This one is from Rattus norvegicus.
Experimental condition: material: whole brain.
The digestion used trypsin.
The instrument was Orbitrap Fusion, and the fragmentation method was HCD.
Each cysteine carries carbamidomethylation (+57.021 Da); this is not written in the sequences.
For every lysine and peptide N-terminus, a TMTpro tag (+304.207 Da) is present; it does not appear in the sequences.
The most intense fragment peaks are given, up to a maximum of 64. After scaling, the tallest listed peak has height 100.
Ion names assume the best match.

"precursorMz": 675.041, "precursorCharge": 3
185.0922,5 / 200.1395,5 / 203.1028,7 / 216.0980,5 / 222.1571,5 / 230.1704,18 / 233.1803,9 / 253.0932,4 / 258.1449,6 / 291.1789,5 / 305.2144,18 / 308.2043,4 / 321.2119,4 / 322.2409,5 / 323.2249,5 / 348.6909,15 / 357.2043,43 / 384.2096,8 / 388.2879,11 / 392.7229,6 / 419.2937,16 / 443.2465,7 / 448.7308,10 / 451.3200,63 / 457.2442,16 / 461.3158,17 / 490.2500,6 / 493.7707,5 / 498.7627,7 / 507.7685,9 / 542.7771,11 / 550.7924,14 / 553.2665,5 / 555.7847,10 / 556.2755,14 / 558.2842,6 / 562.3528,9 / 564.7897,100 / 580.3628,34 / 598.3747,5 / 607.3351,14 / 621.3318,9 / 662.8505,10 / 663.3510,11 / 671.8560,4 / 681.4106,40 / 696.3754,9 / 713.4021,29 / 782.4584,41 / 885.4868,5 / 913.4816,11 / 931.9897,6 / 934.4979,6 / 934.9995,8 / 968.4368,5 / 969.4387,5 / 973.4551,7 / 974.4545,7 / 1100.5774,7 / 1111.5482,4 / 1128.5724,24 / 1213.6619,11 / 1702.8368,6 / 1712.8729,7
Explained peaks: 451.3200 -> y1 +K, 580.3628 -> y2 +E, 681.4106 -> y3 +T, 782.4584 -> y4 +T, 461.3158 -> b1 +R, 598.3747 -> b2 +H, 713.4021 -> b3 +D, 357.2043 -> b3++, 392.7229 -> b4++ +A, 913.4816 -> b5 +E, 457.2442 -> b5++, 507.7685 -> b6++ +T, 1128.5724 -> b7 +N, 564.7897 -> b7++, 621.3318 -> b8++ +I, 671.8560 -> b9++ +T, 562.3528 -> y2-H2O, 291.1789 -> b2-NH3++, 696.3754 -> b3-NH3, 348.6909 -> b3-NH3++, 384.2096 -> b4-NH3++, 448.7308 -> b5-NH3++, 498.7627 -> b6-H2O++, 1111.5482 -> b7-NH3, 555.7847 -> b7-H2O++, 556.2755 -> b7-NH3++, 662.8505 -> b9-H2O++, 885.4868 -> a5, 1100.5774 -> a7, 185.0922 -> internal-TT-H2O, 203.1028 -> internal-TT, 216.0980 -> internal-TN, 253.0932 -> internal-HD, 305.2144 -> cleaved tag, 663.3510 -> b9-H2O++ iso1
Suggested sequence: RHDAETNITTEK, almost certain
Mods: only the fixed ones
Bonds covered: 11 of 11
Precursor neutral mass: 2022.101 Da